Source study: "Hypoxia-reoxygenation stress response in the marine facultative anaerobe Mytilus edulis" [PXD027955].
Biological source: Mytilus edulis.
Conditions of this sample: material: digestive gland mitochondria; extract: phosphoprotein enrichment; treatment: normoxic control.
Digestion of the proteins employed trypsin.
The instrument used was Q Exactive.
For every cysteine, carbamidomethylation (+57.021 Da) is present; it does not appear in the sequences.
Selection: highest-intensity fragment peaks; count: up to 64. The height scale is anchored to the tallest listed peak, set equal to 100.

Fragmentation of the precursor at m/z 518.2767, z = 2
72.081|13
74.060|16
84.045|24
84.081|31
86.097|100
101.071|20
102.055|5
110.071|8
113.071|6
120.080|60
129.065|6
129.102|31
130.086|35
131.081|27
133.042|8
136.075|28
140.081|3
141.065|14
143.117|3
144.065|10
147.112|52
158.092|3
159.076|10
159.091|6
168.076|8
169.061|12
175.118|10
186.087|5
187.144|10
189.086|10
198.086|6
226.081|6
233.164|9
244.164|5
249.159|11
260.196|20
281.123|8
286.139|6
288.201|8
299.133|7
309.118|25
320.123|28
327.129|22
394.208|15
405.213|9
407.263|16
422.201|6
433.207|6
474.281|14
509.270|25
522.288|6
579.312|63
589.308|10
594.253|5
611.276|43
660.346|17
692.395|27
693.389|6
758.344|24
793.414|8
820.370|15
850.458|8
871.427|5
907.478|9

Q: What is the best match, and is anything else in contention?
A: {"QGGTLGDFIK": "99%"}

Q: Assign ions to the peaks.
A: immonium T = 74.060 | immonium Q-NH3 = 84.045 | immonium K-NH3 = 84.081 | immonium L/I = 86.097 | a1 = 101.071 | immonium F = 120.080 | y1-H2O = 129.102 | y1-NH3 = 130.086 | internal-GT-CO = 131.081 | internal-GT-H2O = 141.065 | y1 = 147.112 | a2 = 158.092 | internal-GT = 159.076 | b2-H2O = 168.076 | b2-NH3 = 169.061 | b2 = 186.087 | b3-NH3 = 226.081 | y2 = 260.196 | internal-LGD = 286.139 | internal-GDF = 320.123 | b4-NH3 = 327.129 | y3 = 407.263 | internal-LGDF = 433.207 | prec-H2O^2 = 509.270 | y4 = 522.288 | y5 = 579.312 | b7-H2O = 611.276 | y6 = 692.395 | b8-H2O = 758.344 | y8 = 850.458 | b9-H2O = 871.427 | y9 = 907.478

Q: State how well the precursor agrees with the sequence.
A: The calculated m/z comes out at 518.2771, for an error of -0.8 ppm.